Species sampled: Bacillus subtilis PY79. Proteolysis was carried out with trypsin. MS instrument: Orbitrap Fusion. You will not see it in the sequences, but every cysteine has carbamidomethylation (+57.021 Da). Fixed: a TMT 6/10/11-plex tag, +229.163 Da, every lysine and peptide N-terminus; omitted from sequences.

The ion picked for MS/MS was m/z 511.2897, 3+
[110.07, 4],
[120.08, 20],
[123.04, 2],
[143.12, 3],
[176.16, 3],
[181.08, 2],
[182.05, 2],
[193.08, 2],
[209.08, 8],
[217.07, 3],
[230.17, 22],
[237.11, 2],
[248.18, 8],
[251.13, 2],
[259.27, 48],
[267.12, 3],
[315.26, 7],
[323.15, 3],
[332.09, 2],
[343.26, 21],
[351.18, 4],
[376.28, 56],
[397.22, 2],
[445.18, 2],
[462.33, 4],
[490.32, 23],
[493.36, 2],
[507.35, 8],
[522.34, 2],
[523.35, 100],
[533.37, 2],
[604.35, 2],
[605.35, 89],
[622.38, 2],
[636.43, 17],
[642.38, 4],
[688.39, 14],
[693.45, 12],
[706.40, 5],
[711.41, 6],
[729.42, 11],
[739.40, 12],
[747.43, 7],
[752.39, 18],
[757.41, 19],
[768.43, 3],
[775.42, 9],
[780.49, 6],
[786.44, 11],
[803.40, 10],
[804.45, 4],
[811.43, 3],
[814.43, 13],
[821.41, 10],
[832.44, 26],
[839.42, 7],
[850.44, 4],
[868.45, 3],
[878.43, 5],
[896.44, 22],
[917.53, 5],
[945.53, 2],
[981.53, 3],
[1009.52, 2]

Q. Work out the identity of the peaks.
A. 376.28 is y1 | 523.35 is y2 | 636.43 is y3 | 693.45 is y4 | 780.49 is y5 | 343.26 is b1 | 490.32 is b2 | 605.35 is b3 | 752.39 is b4 | 839.42 is b5 | 896.44 is b6 | 1009.52 is b7 | 688.39 is b4-CH4SO | 775.42 is b5-CH4SO | 821.41 is b5-H2O | 832.44 is b6-CH4SO | 878.43 is b6-H2O | 945.53 is b7-CH4SO | 315.26 is a1 | 462.33 is a2 | 811.43 is a5 | 868.45 is a6 | 981.53 is a7 | 120.08 is imm F | 230.17 is cleaved tag

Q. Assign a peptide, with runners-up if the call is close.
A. LFDM(ox)SGLFK
Chance of being right: 0.99
Other candidates: none